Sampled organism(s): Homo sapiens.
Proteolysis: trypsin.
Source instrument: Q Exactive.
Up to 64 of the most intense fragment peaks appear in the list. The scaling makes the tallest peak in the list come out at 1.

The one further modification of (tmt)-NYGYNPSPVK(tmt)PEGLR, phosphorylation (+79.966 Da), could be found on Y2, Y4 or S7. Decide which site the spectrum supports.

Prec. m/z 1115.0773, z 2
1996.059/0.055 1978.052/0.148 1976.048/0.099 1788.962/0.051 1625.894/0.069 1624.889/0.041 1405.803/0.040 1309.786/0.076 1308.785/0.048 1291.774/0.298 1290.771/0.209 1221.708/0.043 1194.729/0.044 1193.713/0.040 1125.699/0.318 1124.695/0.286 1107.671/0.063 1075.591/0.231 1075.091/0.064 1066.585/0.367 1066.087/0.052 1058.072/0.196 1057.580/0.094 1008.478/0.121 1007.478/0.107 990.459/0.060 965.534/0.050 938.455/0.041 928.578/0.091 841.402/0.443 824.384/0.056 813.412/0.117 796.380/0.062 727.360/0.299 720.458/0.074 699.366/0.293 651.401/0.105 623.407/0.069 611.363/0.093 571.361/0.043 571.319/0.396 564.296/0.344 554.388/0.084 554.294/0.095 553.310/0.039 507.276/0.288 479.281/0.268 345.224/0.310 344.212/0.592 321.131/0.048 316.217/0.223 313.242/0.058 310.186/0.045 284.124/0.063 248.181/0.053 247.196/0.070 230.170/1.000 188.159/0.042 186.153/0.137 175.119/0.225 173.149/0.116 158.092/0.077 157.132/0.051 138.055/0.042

Site: S7. Peptide: (tmt)-NYGYNPS(ph)PVK(tmt)PEGLR. With the modification on S7 there is a fit to b4 at 727.360, b5 at 841.402 and b6 at 938.455; with it on Y4 there is not. Supporting ion data: b3 at 564.296, b4 at 727.360 and b5 at 841.402. Fit: S7, not Y2.

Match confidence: 99%
Fragment ions:
- 175.119: y1
- 345.224: y3
- 571.319: y5
- 928.578: y6
- 1124.695: y8
- 344.212: b1
- 507.276: b2
- 564.296: b3
- 727.360: b4
- 841.402: b5
- 938.455: b6
- 158.092: y1-NH3
- 553.310: y5-H2O
- 554.294: y5-NH3
- 1107.671: y8-NH3
- 1193.713: y9-H3PO4
- 1290.771: y10-H3PO4
- 1624.889: y13-H3PO4
- 1007.478: b7-H3PO4
- 316.217: a1
- 479.281: a2
- 699.366: a4
- 813.412: a5
- 1066.087: parent-H3PO4(2+)
- 284.124: internal-PEG
- 554.388: internal-PVK(tmt)
- 230.170: tag ion
- 1008.478: b7-H3PO4 isotope
- 1125.699: y8 isotope
- 1291.774: y10-H3PO4 isotope
- 1625.894: y13-H3PO4 isotope